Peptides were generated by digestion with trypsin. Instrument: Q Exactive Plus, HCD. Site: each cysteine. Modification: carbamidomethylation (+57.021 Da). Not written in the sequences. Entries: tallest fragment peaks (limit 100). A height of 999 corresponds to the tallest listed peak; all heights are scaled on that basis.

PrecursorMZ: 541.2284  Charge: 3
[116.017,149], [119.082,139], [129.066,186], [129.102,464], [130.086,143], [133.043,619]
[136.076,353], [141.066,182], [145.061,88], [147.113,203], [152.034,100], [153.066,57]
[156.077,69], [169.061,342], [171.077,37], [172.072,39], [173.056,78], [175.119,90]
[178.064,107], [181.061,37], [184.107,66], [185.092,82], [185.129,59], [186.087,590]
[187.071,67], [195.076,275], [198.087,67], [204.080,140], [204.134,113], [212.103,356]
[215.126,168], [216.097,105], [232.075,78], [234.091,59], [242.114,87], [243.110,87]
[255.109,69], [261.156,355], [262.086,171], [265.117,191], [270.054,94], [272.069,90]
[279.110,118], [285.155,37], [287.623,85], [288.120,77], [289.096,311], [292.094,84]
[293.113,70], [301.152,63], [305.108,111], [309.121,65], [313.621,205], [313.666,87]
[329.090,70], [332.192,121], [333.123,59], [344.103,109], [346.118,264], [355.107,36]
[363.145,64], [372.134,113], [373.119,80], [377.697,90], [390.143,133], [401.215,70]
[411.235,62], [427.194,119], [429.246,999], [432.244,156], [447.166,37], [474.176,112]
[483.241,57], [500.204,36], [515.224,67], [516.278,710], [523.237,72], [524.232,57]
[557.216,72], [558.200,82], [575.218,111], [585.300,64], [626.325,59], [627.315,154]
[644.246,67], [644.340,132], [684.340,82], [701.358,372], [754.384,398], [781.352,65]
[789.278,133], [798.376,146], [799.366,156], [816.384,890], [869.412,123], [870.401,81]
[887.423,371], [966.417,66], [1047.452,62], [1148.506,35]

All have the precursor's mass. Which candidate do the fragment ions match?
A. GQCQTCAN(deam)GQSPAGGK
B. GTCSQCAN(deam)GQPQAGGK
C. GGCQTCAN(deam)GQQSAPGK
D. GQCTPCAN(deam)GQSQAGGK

A

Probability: 0.99
Peak labels: 129.066 is internal AG, 129.102 is y1-H2O+, 130.086 is y1-NH3+, 133.043 is C(cam) immonium, 145.061 is internal N(deam)G-CO, 147.113 is y1+, 169.061 is b2-NH3+, 173.056 is internal N(deam)G, 185.092 is internal SP, 186.087 is b2+, 187.071 is internal AN(deam), 198.087 is internal QS-H2O, 204.080 is internal CA-CO, 204.134 is y2+, 215.126 is y5++, 216.097 is internal QS, 232.075 is internal CA, 234.091 is internal TC-CO, 261.156 is y3+, 262.086 is internal TC, 289.096 is internal QC, 313.666 is y7-H2O++, 329.090 is b3-NH3+, 332.192 is y4+, 333.123 is internal TCA, 346.118 is b3+, 372.134 is internal CQT-H2O, 390.143 is internal CQT, 429.246 is y5+, 474.176 is b4+, 515.224 is y11-H2O++, 516.278 is y6+, 524.232 is y11++, 557.216 is b5-H2O+, 558.200 is b5-NH3+, 575.218 is b5+, 626.325 is y7-H2O+, 627.315 is y7-NH3+, 644.340 is y7+, 701.358 is y8+, 798.376 is y9-H2O+, 816.384 is y9+, 869.412 is y10-H2O+, 870.401 is y10-NH3+, 887.423 is y10+, 1047.452 is y11+, 1148.506 is y12+